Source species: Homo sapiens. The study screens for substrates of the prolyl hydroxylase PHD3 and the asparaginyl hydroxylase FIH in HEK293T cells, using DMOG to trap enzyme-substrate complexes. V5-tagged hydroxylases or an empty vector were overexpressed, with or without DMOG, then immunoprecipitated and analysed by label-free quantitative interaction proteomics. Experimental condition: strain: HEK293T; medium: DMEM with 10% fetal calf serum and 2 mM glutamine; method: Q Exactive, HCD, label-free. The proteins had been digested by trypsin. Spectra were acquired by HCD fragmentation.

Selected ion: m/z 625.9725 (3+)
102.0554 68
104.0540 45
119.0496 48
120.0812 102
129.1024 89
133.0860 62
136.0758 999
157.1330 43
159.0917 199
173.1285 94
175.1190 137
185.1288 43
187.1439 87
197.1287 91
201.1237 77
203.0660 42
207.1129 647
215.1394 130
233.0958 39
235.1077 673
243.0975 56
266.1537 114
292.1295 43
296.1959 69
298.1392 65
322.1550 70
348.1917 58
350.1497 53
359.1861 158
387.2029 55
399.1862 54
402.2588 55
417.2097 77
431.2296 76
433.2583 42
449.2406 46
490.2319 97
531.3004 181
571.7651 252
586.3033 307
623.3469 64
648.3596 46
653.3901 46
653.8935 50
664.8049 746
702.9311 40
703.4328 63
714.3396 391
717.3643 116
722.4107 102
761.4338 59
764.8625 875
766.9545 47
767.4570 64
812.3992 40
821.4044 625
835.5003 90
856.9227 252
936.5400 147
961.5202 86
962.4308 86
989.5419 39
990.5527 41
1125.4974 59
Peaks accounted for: 175.1190: y(1)+ +R | 402.2588: y(3)+ +RA | 531.3004: y(4)+ +E | 266.1537: y(4)++ | 717.3643: y(6)+ +AD | 359.1861: y(6)++ | 490.2319: y(8)++ +FD | 571.7651: y(9)++ +Y | 664.8049: y(10)++ +W | 714.3396: y(11)++ +V | 764.8625: y(12)++ +T | 821.4044: y(13)++ +I | 856.9227: y(14)++ +A | 235.1077: b(2)+ +YA | 348.1917: b(3)+ +I | 449.2406: b(4)+ +T | 962.4308: y(8)-NH3+ | 1125.4974: y(9)-NH3+ | 812.3992: y(13)-H2O++ | 431.2296: b(4)-H2O+ | 207.1129: a(2)+ | 157.1330: int. AI-CO | 173.1285: int. TV-CO | 185.1288: int. AI | 187.1439: int. IT-CO | 197.1287: int. IT-H2O | 201.1237: int. TV | 215.1394: int. IT | 322.1550: int. WY-CO | 350.1497: int. WY | 387.2029: int. TVW | 102.0554: imm E | 120.0812: imm F | 136.0758: imm Y | 159.0917: imm W
Top hit: YAITVWYFDADERAR
Reliability: very high
PTMs: none
Elemental formula: C87H122N22O25
Calculated monoisotopic mass: 1874.8951 Da
Error: +0.3 ppm
Share of listed intensity explained: 79%
Cleavages seen: 11 of 14
Taxon: Homo sapiens
Observed mass: 1874.896 Da
Order not fixed by the main ion series: F8-D9, A10-D11, R13-A14